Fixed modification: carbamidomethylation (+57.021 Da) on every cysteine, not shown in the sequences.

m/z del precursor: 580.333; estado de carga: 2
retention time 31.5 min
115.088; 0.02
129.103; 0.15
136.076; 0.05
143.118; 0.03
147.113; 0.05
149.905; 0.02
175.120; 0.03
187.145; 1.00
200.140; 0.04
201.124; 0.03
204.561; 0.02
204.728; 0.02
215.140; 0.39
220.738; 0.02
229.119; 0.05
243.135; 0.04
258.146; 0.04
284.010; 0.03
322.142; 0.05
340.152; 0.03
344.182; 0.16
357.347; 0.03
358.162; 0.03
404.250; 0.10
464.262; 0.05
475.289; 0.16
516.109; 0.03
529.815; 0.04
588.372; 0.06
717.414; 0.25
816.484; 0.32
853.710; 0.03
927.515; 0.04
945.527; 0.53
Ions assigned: 147.113 is y1 +K, 404.250 is y3 +KE, 475.289 is y4 +A, 588.372 is y5 +I, 717.414 is y6 +E, 816.484 is y7 +V, 945.527 is y8 +E, 529.815 is y9++ +L, 215.140 is b2 +TL, 344.182 is b3 +E, 129.103 is y1-H2O, 258.146 is y2-H2O, 927.515 is y8-H2O, 464.262 is y8-H2O++, 187.145 is a2, 200.140 is int(AK), 201.124 is int(EV-CO), 229.119 is int(EV), 243.135 is int(LE), 340.152 is int(EVE-H2O), 358.162 is int(EVE)
Peptide: TLEVEIAKEK, probability 99%
Modified residues: none; Chemical formula: C51H90N12O18; Bonds covered: 8 of 9; Protein match: Plasmalemma vesicle-associated protein (PLVAP, Q9BX97); Species: Homo sapiens; Neutral mass: 1158.651 Da; Order not fixed by the main ion series: K8-E9

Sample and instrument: The sample is from Homo sapiens. The digesting enzyme was trypsin. MS2 fragmentation method: HCD.